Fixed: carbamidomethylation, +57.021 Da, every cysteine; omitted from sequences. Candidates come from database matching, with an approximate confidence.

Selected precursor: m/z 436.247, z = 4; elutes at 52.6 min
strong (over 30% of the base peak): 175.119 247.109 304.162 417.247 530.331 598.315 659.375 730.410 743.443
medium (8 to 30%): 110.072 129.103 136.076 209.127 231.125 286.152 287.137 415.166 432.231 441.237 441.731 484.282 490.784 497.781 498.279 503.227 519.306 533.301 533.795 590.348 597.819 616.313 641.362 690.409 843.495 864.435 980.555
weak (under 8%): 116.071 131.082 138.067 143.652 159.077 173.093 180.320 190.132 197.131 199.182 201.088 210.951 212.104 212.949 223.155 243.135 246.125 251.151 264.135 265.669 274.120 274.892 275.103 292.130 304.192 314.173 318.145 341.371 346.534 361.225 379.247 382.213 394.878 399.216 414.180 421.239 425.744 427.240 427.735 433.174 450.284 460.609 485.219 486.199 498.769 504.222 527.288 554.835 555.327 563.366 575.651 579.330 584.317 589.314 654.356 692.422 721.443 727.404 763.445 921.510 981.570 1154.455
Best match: QYASALKHIAEIIER
Reliability: 99%
Monoisotopic mass: 1740.9523 Da
Cleavages seen: 10 of 14
Order taken from the database: Q1-Y2, S4-K7
Fragment annotation: 110.07 (immonium H), 131.08 (internal AS-CO), 136.08 (immonium Y), 159.08 (internal AS), 173.09 (internal AE-CO), 175.12 (y1), 201.09 (internal AE), 209.13 (y3²⁺), 223.16 (internal HI-CO), 243.14 (internal EI), 251.15 (internal HI), 264.14 (a2), 265.67 (y4²⁺), 274.12 (b2-H2O), 275.10 (b2-NH3), 286.15 (y2-H2O), 287.14 (y2-NH3), 292.13 (b2), 304.16 (y2), 314.17 (internal IAE), 379.25 (internal LKH), 417.25 (y3), 433.17 (b4-NH3), 441.24 (b8-H2O²⁺), 441.73 (b8-NH3²⁺), 450.28 (internal ALKH), 460.61 (y12³⁺), 484.28 (y13³⁺), 490.78 (y8²⁺), 497.78 (b9-H2O²⁺), 498.28 (b9-H2O²⁺+i), 503.23 (b5-H2O), 530.33 (y4), 533.30 (b10-H2O²⁺), 533.80 (b10-NH3²⁺), 597.82 (b11-H2O²⁺), 598.32 (b11-NH3²⁺), 616.31 (b6-H2O), 641.36 (y5-H2O), 654.36 (b12-H2O²⁺), 659.38 (y5), 690.41 (y12²⁺), 730.41 (y6), 843.50 (y7), 980.56 (y8)

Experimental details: Taxon: Homo sapiens. The digest was prepared with trypsin. The technique used to fragment the peptides was HCD.